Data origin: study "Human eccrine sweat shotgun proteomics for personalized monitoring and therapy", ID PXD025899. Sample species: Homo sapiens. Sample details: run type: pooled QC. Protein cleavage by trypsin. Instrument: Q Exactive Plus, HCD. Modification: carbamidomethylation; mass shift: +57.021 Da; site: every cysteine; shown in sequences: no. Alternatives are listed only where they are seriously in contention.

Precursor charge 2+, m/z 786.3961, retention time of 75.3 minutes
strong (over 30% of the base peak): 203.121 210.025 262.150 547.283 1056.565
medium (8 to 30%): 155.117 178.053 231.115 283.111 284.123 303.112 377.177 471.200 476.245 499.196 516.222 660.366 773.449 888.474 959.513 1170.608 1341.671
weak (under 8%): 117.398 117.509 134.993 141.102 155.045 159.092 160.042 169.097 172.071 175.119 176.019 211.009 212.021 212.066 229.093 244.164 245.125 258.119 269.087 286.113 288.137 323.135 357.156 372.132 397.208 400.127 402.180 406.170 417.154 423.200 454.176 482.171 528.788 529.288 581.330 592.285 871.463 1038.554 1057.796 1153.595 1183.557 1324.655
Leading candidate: VMGNNPADLLAVDSR
Match confidence: firm
Chemical formula: C65H110N20O23S
Mass error: +0.2 ppm
Backbone bonds with an ion: 13 of 14
Protein match: Desmoglein-1 (DSG1, Q02413)
Position in protein: 424-438
Specificity: one end was not made by the enzyme
Residues whose order the peaks leave open: V1-M2
Peak annotations: y1 = 175.119; y2 = 262.150; y3 = 377.177; y4 = 476.245; y5 = 547.283; y6 = 660.366; y7 = 773.449; y8 = 888.474; y9 = 959.513; y10 = 1056.565; y10^2 = 528.788; y11 = 1170.608; y13 = 1341.671; b2 = 231.115; b3 = 288.137; b4 = 402.180; b5 = 516.222; y2-NH3 = 245.125; y10-H2O = 1038.554; y13-NH3 = 1324.655; b5-NH3 = 499.196; a2 = 203.121; int(PA-CO) = 141.102; int(PA) = 169.097; int(GN) = 172.071; int(NN) = 229.093; int(PAD) = 284.123; int(GNN) = 286.113; int(MGN) = 303.112; int(PADL) = 397.208; int(MGNN) = 417.154; int(PADLLA) = 581.330; y10^2 isotope = 529.288